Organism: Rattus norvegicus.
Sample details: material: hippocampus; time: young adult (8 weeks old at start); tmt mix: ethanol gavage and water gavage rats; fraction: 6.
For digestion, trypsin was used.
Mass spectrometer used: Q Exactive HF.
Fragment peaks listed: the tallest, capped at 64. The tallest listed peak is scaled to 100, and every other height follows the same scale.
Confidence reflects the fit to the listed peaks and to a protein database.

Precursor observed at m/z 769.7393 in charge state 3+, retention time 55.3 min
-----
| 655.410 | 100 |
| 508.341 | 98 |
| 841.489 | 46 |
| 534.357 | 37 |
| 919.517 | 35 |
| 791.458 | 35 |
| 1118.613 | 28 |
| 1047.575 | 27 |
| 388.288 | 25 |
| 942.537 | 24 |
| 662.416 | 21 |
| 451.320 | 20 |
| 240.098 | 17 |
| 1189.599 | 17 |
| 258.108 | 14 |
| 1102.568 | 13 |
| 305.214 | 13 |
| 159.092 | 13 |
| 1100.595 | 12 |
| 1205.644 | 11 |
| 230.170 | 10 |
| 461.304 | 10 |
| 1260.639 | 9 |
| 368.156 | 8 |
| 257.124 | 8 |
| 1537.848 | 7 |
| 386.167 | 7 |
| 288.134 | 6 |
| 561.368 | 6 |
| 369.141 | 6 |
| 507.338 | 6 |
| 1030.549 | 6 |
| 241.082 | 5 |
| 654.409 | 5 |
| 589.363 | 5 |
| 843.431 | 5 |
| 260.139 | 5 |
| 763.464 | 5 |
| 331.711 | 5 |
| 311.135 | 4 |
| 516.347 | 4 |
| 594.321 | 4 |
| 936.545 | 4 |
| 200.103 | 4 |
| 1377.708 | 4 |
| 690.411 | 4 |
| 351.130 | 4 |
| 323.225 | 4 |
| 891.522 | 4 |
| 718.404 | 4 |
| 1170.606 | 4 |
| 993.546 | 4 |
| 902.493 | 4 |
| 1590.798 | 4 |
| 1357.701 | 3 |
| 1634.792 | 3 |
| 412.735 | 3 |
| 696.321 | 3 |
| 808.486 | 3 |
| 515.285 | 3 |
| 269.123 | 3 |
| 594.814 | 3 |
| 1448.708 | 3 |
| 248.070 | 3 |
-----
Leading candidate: TK[+304.2071]QEQQASC[+57.0215]TWFGK[+304.2071], 99%
Calculated mass: 2306.1974 Da; Error: -0.6 ppm; Matched intensity: 84%; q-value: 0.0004; Protein: Peripheral plasma membrane protein CASK (Cask, Q62915); Location: 678-691; Species: Rattus norvegicus; Precursor neutral mass: 2306.196 Da; Residues whose order the peaks leave open: T1-K2
Annotated peaks: imm(W) 159.092 | int QA 200.103 | int QE-18 240.098 | int SC[+57.0215] 248.070 | int QQ 257.124 | int QE 258.108 | int TW-28 260.139 | int TW 288.134 | cleaved tag 305.214 | b3^2 331.711 | int QEQ-18 368.156 | int QEQ 386.167 | y4-17^2 412.735 | y1 451.320 | y2 508.341 | b6-18^2 515.285 | b2-18 516.347 | b2 534.357 | int K[+304.2071]Q 561.368 | b8-18^2 594.321 | b8-17^2 594.814 | y3 655.410 | b3 662.416 | int K[+304.2071]QE 690.411 | a4 763.464 | b4 791.458 | y4 841.489 | a5 891.522 | b5-17 902.493 | b5 919.517 | y5 942.537 | b6-17 1030.549 | b6 1047.575 | b7-18 1100.595 | y6 1102.568 | b7 1118.613 | y7 1189.599 | b8 1205.644 | y8 1260.639 | b10-18 1448.708 | b11-18 1634.792